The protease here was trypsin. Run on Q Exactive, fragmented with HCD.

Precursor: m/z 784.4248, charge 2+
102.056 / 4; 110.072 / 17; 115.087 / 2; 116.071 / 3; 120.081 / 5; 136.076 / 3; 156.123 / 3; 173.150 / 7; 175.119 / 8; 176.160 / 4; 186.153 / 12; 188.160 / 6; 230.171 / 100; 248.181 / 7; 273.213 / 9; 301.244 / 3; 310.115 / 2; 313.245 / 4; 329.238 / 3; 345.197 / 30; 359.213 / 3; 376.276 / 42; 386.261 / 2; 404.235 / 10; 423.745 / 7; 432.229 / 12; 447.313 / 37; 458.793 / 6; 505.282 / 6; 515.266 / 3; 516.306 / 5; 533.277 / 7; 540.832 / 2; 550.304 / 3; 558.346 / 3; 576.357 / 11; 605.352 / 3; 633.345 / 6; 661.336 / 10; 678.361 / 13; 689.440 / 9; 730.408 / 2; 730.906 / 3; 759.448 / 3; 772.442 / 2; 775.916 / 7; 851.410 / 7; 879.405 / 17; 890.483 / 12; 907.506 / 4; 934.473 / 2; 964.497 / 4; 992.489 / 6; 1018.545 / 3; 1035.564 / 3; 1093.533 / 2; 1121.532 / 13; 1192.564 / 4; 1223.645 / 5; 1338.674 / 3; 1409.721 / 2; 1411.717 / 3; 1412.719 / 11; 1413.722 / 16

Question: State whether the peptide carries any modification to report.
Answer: Yes, specifically a TMT 6/10/11-plex tag on the N-terminus, dioxidation on W5 and a TMT 6/10/11-plex tag on K9.

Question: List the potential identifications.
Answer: [TMT6plex]-DSTQW[Dioxidation]LEAK[TMT6plex]
Match confidence: 0.90
Other candidates: none in contention

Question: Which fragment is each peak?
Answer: 376.276 -> y1, 447.313 -> y2, 576.357 -> y3, 689.440 -> y4, 907.506 -> y5, 1035.564 -> y6, 1223.645 -> y8, 345.197 -> b1, 432.229 -> b2, 533.277 -> b3, 661.336 -> b4, 879.405 -> b5, 992.489 -> b6, 1121.532 -> b7, 1192.564 -> b8, 558.346 -> y3-18, 890.483 -> y5-17, 1018.545 -> y6-17, 515.266 -> b3-18, 404.235 -> a2, 505.282 -> a3, 633.345 -> a4, 851.410 -> a5, 964.497 -> a6, 1093.533 -> a7, 775.916 -> prec-17^2, 102.056 -> imm E, 230.171 -> cleaved tag

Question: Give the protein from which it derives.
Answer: Dystrophin (Dmd, P11531), residues 2574 to 2582.